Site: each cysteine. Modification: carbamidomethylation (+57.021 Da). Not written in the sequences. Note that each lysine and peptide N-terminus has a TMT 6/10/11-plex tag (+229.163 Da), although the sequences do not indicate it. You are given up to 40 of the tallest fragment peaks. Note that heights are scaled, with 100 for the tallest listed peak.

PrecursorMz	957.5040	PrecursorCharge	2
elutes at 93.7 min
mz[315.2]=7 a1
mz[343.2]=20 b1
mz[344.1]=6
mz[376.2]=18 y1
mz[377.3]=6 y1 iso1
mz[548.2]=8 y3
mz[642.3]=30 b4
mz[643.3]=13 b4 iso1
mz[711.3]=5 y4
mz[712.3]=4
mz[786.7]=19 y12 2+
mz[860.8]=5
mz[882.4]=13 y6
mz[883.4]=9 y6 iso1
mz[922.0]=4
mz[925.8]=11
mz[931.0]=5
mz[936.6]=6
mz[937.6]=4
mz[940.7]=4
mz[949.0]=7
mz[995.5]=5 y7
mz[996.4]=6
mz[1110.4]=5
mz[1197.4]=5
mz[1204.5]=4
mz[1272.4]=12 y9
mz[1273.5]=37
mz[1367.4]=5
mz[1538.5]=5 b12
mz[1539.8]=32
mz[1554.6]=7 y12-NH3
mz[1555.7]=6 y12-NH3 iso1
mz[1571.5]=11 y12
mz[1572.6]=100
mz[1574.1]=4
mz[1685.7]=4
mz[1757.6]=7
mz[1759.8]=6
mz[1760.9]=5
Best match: IPSDYNLGNYGDK
How sure: 99%
Other contenders: none
Mods: only the fixed ones | Formula: C80[13C]8H134N18[15N]2O27 | Cleavages seen: 7 of 12 | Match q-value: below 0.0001 | Protein: Leucine-rich repeat-containing protein 7 (Lrrc7, Q80TE7) | Species: Mus musculus | Measured neutral mass: 1912.993 Da | Stretches of unproven order: P2-D4, Y5-N6, G8-N9, G11-D12

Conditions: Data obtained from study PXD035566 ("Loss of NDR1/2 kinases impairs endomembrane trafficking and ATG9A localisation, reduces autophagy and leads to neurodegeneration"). Sample organism: Mus musculus. The sample: strain: C57BL/6J background; material: hippocampus; time: postnatal day 20; extract: total proteome (phospho-enrichment flow-through), high-pH reversed-phase fraction; tmt mix: 5 control and 5 Ndr1/2 double knockout hippocampi; fraction: high-pH fraction 4. Digestion of the proteins employed trypsin. Recorded with CID fragmentation (instrument: Orbitrap Eclipse). Fragments were measured at unit resolution, so match them within 0.5 m/z.